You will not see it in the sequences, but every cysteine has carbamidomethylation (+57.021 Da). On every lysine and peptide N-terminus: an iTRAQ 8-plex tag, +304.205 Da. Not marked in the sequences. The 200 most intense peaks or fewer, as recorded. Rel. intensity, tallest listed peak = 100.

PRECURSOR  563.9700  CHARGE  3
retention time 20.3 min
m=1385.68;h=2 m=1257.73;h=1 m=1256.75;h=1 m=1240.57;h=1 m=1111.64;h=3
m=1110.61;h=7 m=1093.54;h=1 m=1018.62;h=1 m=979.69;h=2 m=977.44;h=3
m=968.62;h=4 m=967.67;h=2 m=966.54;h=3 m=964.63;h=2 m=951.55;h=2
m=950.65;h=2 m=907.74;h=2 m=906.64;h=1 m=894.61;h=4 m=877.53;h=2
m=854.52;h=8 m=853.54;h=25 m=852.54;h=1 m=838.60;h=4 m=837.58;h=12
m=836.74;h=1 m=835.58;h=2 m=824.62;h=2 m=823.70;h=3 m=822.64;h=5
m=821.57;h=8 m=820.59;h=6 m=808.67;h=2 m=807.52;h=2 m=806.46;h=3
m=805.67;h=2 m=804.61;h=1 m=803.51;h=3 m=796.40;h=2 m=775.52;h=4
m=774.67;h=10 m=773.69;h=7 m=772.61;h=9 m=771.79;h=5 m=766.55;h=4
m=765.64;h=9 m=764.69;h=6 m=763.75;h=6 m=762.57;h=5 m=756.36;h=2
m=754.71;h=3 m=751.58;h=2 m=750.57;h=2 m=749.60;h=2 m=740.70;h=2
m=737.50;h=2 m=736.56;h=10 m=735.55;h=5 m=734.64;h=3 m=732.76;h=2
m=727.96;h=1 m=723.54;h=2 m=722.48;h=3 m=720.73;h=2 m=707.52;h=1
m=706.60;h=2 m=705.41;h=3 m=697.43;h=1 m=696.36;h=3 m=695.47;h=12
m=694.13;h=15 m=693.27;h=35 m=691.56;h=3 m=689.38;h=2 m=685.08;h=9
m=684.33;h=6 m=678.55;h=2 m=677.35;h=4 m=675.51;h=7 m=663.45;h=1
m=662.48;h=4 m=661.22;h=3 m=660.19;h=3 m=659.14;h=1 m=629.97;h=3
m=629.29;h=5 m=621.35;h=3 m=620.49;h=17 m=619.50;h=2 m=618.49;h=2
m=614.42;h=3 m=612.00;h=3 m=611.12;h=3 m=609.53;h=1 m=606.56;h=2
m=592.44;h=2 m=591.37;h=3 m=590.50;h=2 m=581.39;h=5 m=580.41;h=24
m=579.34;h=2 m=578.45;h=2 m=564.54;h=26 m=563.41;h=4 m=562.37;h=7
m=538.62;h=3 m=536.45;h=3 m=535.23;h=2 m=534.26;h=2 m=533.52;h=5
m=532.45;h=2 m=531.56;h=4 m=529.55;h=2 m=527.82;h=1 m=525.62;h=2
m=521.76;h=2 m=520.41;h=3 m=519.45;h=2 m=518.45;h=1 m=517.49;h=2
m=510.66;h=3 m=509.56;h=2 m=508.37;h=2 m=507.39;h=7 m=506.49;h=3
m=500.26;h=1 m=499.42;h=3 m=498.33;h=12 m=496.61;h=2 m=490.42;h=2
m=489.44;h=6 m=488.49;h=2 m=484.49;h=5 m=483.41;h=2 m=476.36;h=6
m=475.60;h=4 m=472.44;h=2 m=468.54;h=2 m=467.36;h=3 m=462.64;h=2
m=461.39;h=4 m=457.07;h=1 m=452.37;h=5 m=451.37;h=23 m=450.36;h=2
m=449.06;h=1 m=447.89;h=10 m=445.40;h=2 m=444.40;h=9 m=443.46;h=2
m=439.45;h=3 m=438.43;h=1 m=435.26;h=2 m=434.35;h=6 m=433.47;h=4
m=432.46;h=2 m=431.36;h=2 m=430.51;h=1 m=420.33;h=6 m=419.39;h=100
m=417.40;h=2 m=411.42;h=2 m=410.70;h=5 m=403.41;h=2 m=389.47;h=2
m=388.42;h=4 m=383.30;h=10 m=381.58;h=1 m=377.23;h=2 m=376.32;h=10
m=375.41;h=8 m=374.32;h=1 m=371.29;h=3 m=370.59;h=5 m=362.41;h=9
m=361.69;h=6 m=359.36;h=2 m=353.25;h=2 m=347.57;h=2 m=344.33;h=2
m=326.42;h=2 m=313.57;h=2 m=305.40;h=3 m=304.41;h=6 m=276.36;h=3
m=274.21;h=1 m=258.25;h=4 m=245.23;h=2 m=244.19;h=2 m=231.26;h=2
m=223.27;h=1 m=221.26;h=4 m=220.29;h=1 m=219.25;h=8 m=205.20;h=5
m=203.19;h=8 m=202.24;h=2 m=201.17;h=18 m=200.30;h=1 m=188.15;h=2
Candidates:
1. RFNDGTDEK (99%)
Elemental formula: C58[13C]14H116N20[15N]2O24 | Calculated mass: 1688.8943 Da | Precursor error: -3.6 ppm | Backbone bonds with an ion: 7 of 8 | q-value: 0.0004
Fragment assignments: {"451.37": "y1", "580.41": "y2", "695.47": "y3", "853.54": "y5", "968.62": "y6", "461.39": "b1", "722.48": "b3", "837.58": "b4", "419.39": "b4++", "894.61": "b5", "447.89": "b5++", "498.33": "b6++", "1110.61": "b7", "620.49": "b8++", "452.37": "y1 M+1", "581.39": "y2 M+1", "696.36": "y3 M+1", "723.54": "b3 M+1", "838.60": "b4 M+1", "854.52": "y5 M+1", "1111.64": "b7 M+1"}

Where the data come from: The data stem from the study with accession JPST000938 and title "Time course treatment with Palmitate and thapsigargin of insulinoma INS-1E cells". Species sampled: Rattus rattus. Recorded for this sample: material: INS-1E insulinoma cells; strain: INS-1E. The enzyme used for digestion was trypsin. Instrument = LTQ Orbitrap Velos; fragmentation = CID. Fragment m/z values are accurate only to about 0.5.